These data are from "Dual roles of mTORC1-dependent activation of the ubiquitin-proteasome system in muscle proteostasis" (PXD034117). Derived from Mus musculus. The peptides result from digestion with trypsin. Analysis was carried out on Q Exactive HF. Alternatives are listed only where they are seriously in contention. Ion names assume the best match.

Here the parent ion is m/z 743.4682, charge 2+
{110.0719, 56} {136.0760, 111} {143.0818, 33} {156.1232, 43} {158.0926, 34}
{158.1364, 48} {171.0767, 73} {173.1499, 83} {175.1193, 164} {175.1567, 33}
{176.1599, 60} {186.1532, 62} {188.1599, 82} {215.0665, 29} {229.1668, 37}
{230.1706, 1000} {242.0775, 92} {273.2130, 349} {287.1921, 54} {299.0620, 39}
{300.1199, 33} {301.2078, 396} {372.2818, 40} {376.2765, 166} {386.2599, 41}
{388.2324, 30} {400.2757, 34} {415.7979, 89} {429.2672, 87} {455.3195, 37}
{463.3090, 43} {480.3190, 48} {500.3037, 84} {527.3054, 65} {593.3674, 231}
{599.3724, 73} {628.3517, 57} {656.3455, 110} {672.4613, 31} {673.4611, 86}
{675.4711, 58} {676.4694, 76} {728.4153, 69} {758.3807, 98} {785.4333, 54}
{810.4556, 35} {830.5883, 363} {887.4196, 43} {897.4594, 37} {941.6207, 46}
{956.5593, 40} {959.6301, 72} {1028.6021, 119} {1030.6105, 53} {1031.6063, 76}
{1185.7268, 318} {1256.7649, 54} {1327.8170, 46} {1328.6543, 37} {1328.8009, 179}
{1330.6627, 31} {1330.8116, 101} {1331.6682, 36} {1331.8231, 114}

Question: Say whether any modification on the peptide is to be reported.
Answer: Yep: a TMT 6/10/11-plex tag on the N-terminus, a TMT 6/10/11-plex tag on K6 and a TMT 6/10/11-plex tag on K7.

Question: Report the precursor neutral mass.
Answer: 1484.922 Da, i.e. (m/z − 1.00728) × 2.

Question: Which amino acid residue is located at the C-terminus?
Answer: Lysine (K)

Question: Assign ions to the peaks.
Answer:
* 376.2765 = y1
* 830.5883 = y3
* 959.6301 = y4
* 480.3190 = y4^2
* 1185.7268 = y6
* 593.3674 = y6^2
* 301.2078 = b1
* 527.3054 = b3
* 656.3455 = b4
* 941.6207 = y4-H2O
* 273.2130 = a1
* 628.3517 = a4
* 810.4556 = PEEPK[TMT6plex] internal
* 230.1706 = tag ion

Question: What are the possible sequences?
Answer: [TMT6plex]-APEEPK[TMT6plex]K[TMT6plex]
Chance of being right: 90%
Could also be: n/a